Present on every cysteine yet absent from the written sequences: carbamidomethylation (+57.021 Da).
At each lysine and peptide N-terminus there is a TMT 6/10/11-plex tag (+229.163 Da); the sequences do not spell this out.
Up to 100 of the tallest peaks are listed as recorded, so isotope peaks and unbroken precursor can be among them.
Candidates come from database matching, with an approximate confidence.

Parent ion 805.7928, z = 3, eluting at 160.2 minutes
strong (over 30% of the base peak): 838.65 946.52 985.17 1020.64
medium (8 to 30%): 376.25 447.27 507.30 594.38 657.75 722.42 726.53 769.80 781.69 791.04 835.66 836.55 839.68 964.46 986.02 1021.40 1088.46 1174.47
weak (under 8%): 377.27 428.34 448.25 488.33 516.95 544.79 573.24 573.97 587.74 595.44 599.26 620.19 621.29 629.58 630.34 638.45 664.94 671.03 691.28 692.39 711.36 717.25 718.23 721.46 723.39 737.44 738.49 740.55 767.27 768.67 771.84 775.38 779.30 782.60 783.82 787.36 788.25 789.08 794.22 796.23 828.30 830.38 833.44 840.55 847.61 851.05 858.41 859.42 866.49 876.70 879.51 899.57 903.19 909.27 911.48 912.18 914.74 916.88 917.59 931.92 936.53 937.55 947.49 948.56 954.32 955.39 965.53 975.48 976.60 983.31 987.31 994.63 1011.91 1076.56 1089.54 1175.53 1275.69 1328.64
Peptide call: TYLDIEPITGFTLQFAK
Assignment confidence: 0.99
Modified residues: only the fixed ones
Chemical formula: C109[13C]8H181N21[15N]2O31
Calculated mass: 2414.3503 Da
Error: +2.6 ppm
Order taken from the database: T1-E6, P7-T9, G10-Q14
Identified fragments:
376.25 → y1
377.27 → y1 iso1
447.27 → y2
448.25 → y2 iso1
594.38 → y3
595.44 → y3 iso1
657.75 → b10-18^2+
722.42 → y4 or b4
726.53 → y11^2+
791.04 → y12^2+ or b12^2+
838.65 → b13-18^2+ or y13-18^2+
946.52 → b6-18
947.49 → b6-18 iso1
964.46 → b6
965.53 → b6 iso1
985.17 → b15^2+
1020.64 → b16^2+
1275.69 → b9

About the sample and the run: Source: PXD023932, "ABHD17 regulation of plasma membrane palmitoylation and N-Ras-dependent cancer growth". The sample comes from Homo sapiens. Conditions of this sample: strain: OCI-AML3; material: cells. Digestion was done with trypsin. Peptides were fragmented with CID. Low-resolution MS/MS; allow 0.5 m/z on fragment masses.